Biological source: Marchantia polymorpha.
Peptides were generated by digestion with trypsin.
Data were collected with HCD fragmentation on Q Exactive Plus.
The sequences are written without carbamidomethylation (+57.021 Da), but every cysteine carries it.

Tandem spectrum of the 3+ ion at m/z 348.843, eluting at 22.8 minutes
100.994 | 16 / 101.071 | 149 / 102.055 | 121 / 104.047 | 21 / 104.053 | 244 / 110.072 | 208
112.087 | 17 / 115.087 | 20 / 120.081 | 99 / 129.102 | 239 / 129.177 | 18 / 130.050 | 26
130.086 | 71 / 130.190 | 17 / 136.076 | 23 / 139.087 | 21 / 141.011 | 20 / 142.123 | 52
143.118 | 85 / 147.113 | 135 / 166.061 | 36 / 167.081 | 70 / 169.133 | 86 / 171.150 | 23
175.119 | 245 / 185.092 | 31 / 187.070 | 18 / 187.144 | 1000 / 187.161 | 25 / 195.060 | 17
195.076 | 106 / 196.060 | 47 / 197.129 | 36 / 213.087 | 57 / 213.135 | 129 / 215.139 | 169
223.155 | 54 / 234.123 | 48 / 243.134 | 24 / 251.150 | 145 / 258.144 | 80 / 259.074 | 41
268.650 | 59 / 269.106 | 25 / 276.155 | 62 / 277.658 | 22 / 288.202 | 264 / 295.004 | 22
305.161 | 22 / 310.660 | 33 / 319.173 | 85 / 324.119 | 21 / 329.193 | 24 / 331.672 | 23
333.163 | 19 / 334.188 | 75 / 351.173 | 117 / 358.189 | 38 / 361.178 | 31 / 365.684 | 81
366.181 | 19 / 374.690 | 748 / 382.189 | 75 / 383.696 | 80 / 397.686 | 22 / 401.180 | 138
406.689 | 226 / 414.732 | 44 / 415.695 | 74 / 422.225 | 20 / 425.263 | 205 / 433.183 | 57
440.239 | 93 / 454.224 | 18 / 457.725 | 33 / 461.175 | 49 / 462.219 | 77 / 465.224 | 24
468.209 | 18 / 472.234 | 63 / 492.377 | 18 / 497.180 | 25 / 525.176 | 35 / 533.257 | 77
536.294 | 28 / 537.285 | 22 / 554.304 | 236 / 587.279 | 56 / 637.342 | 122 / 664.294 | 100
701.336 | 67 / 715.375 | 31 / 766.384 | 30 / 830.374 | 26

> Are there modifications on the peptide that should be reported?
Yes, the following: oxidation on M4.

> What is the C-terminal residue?
R, that is, arginine.

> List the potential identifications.
TLEM(+15.99)EHLR
Certainty: almost certain

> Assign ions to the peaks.
175.119 is y1 | 288.202 is y2 | 425.263 is y3 | 213.135 is y3++ | 554.304 is y4 | 277.658 is y4++ | 701.336 is y5 | 351.173 is y5++ | 830.374 is y6 | 415.695 is y6++ | 472.234 is y7++ | 215.139 is b2 | 536.294 is y4-H2O | 537.285 is y4-NH3 | 268.650 is y4-H2O++ | 637.342 is y5-CH4SO | 319.173 is y5-CH4SO++ | 766.384 is y6-CH4SO | 383.696 is y6-CH4SO++ | 406.689 is y6-H2O++ | 440.239 is y7-CH4SO++ | 197.129 is b2-H2O | 187.144 is a2 | 223.155 is int(HL-CO) | 243.134 is int(LE) | 251.150 is int(HL) | 102.055 is immonium E | 104.053 is immonium M | 110.072 is immonium H | 112.087 is immonium R-NH3
Likely interfering peptide: MLHMAGEEK (3+), giving 147.113 is y1 | 276.155 is y2 | 382.189 is b3 | 462.219 is y4 | 533.257 is y5 | 664.294 is y6